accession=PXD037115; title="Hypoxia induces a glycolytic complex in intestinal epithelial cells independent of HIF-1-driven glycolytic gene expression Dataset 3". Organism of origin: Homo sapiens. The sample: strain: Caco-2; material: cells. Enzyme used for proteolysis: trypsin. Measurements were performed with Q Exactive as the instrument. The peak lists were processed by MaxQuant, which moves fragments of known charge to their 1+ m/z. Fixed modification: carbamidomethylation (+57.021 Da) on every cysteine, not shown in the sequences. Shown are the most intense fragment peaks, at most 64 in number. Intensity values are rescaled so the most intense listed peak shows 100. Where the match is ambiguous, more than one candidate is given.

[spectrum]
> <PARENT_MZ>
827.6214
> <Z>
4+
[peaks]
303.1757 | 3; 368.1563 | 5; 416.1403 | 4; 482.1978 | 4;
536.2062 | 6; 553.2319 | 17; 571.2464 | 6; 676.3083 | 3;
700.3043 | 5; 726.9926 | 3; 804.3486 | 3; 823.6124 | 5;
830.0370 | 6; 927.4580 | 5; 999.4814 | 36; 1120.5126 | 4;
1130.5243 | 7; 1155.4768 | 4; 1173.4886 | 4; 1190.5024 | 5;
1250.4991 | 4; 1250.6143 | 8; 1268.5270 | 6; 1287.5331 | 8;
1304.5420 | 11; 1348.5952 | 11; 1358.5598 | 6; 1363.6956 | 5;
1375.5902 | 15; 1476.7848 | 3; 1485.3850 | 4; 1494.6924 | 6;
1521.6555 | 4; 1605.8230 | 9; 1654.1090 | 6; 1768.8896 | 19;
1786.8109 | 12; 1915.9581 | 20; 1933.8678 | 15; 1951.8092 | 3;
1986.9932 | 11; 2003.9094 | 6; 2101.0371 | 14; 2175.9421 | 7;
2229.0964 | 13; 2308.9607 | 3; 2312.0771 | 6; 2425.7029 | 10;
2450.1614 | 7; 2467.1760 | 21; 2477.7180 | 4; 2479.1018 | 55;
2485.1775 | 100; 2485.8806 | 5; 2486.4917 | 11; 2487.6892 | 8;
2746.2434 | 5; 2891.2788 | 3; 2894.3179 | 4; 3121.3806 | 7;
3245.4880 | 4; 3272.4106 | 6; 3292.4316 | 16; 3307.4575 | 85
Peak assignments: none
Matches: no peptide assigned